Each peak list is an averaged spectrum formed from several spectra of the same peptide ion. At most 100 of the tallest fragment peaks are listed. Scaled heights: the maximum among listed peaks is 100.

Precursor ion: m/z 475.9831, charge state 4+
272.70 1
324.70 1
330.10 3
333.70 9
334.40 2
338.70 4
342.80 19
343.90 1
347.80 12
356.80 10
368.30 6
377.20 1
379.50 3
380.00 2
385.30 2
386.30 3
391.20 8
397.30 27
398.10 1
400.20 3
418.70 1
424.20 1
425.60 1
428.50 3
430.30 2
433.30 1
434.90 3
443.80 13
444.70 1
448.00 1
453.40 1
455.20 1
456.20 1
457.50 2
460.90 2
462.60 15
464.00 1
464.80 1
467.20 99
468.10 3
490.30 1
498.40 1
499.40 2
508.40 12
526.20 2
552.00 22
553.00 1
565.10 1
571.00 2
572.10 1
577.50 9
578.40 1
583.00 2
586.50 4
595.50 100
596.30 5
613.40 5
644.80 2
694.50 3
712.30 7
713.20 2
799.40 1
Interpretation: ATHTDSVSSEQVDNVRR
Probability: 99%
Theoretical neutral mass: 1899.9035 Da | Source protein: GTP pyrophosphokinase (relA, P0AG20) | Position in protein: 121-137 | Species: Escherichia coli | Residues the ladder does not order: A1-V7, S9-N14, V15-R17
Assigned peaks: 430.30 [y3]; 552.00 [y9++]; 595.50 [y10++]; 397.30 [y10+++]; 712.30 [b7]; 356.80 [b7++]; 400.20 [b8++]; 391.20 [b8-H2O++ or y10-H2O+++]; 443.80 [b9++ or y7++]; 508.40 [b10++ or y8++]; 713.20 [b7 M+1]

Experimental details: Sample species: Escherichia coli. The fragmentation method was CID. Expect fragment mass errors of up to 0.5 m/z.